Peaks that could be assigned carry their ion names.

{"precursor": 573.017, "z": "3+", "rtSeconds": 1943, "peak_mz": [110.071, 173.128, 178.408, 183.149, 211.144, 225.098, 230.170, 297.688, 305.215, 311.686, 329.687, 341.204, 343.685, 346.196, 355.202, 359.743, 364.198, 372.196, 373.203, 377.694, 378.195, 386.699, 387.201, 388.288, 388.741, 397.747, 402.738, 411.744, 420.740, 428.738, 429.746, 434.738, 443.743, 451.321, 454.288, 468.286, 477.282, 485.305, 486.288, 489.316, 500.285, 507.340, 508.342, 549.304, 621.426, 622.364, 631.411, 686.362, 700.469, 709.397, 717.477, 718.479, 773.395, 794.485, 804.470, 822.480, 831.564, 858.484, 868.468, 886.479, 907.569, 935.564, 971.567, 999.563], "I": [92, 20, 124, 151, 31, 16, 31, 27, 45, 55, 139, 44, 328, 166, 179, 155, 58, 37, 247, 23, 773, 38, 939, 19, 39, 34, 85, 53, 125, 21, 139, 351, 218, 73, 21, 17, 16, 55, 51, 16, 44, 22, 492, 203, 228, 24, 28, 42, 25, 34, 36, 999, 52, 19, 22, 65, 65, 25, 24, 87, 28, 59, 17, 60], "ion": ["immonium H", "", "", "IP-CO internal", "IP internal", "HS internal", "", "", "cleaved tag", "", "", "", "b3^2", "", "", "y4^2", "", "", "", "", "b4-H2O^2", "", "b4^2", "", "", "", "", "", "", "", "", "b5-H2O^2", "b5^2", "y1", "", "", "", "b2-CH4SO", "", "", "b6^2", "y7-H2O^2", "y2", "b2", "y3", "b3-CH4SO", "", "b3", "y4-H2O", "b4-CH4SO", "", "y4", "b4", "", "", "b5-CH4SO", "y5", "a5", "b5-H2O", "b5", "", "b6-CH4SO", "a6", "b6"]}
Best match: [TMTpro]-PM[Oxidation]HSLIPLGK[TMTpro], 98%
Modified residues: a TMTpro tag on the N-terminus, oxidation on M2 and a TMTpro tag on K10 | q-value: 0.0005 | Protein: Lipopolysaccharide-responsive and beige-like anchor protein (LRBA, P50851) | Protein positions: 1474-1483 | Species: Homo sapiens | Order not shown by the fragments: P1-M2

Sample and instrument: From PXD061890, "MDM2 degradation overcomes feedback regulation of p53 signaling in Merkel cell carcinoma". The specimen is from Homo sapiens. The digest was prepared with trypsin. The measurements used Orbitrap Fusion Lumos as the mass spectrometer and HCD for fragmentation.